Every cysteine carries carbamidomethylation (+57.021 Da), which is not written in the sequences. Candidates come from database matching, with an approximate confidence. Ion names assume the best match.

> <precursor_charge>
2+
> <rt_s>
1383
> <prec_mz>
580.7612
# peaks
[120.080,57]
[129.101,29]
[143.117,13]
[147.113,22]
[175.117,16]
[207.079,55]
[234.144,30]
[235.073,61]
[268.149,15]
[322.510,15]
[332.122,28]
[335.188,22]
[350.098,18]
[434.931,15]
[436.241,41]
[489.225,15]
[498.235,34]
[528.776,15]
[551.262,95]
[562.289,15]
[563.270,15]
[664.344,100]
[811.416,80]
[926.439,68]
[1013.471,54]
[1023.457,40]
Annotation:
120.080  F immonium
129.101  y1-H2O
147.113  y1
207.079  a2
234.144  y2
235.073  b2
335.188  y3
350.098  b3
436.241  y4
498.235  y9-H2O²⁺
551.262  y5
664.344  y6
811.416  y7
926.439  y8
1013.471  y9
Matches:
#1 M[Oxidation]SDFIDTTSK (almost certain, 99%)
Modifications: oxidation on M1
Elemental formula: C48H77N11O20S
Calculated monoisotopic mass: 1159.5067 Da
Bond coverage: 9 of 9
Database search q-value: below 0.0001
Protein match: Kinesin-like protein (bmk-1, G5ECF4)
Observed mass: 1159.508 Da
Order not fixed by the main ion series: none

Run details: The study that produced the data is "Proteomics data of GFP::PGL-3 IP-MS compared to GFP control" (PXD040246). Species of origin: Caenorhabditis elegans. Peptides were produced with trypsin as the protease. Instrument used: Orbitrap Exploris 480. Fragmentation used: HCD.